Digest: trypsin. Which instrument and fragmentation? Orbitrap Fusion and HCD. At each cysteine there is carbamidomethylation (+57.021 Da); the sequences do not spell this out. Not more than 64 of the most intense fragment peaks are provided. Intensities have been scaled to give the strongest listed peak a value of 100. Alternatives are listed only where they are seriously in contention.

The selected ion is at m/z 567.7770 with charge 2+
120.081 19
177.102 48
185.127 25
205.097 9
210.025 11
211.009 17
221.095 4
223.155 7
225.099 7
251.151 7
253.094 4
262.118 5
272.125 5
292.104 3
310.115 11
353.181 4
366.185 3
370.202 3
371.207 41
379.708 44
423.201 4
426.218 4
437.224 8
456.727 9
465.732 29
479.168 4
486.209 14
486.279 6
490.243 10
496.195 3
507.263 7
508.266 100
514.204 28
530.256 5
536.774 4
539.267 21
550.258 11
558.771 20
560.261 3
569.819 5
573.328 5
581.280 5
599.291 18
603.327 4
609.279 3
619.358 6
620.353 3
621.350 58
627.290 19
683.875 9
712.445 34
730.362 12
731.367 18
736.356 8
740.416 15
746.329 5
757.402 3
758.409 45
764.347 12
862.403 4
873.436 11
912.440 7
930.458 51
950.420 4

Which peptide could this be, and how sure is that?
GFGDHIHWR(+10)
Match probability: 99%

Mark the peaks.
y(3)	508.266
y(4)	621.350
y(7)	930.458
a(2)	177.102
y(5)	758.409
y(5)++	379.708
y(2)	371.207
y(7)++	465.732
b(5)	514.204
y(1)	185.127
y(8)++	539.267
parent-H2O++	558.771
b(6)	627.290
imm(F)	120.081
a(6)	599.291
a(5)	486.209
b(7)	764.347
int GDH	310.115
y(6)	873.436
y(7)-H2O++	456.727
b(2)	205.097
y(6)++	437.224
a(7)	736.356
int HI	251.151
y(7)-H2O	912.440
int HI-CO	223.155
int DH-CO	225.099
y(8)-H2O++	530.256
b(3)	262.118
int GDHI	423.201
b(8)	950.420
int DH	253.094
b(5)-H2O	496.195
b(6)-H2O	609.279

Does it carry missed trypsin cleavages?
Count: 0.

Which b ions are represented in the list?
b2, b3, b5, b6, b7 and b8.

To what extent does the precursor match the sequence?
The mass error is 0.0 ppm, as the calculated m/z is 567.7770.